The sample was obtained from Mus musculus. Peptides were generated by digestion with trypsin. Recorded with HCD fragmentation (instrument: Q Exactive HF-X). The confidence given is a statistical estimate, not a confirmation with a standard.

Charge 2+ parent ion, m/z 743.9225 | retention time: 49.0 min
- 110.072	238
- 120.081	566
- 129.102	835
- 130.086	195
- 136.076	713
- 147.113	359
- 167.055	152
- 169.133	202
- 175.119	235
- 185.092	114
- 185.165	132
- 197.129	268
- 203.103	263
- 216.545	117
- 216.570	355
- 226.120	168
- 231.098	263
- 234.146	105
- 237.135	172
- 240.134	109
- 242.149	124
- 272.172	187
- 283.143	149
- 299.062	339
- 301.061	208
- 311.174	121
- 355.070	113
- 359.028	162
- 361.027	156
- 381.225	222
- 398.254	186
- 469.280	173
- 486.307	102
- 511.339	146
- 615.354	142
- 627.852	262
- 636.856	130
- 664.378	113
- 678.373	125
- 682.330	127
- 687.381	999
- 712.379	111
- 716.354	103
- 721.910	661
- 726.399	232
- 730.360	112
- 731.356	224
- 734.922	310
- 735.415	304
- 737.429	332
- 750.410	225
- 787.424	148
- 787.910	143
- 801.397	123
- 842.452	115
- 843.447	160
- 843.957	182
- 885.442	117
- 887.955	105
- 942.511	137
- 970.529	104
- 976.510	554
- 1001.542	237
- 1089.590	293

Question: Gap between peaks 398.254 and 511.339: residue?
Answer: The residue mass of leucine or isoleucine (L/I) is 113.084, which matches the gap of 113.085.

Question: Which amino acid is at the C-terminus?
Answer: L/I (leucine or isoleucine).

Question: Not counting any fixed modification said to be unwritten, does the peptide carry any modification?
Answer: No modification to report.

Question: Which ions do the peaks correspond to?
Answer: 486.307 is y4; 750.410 is y6; 976.510 is y8; 1089.590 is y9; 687.381 is y11^2; 242.149 is b2; 398.254 is b3; 511.339 is b4; 737.429 is b6; 1001.542 is b8; 627.852 is b10^2; 678.373 is b11^2; 469.280 is y4-NH3; 381.225 is b3-NH3; 734.922 is precursor-H2O^2; 735.415 is precursor-NH3^2; 136.076 is imm Y

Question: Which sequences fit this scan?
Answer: LQRLPEYTPRTL (99%)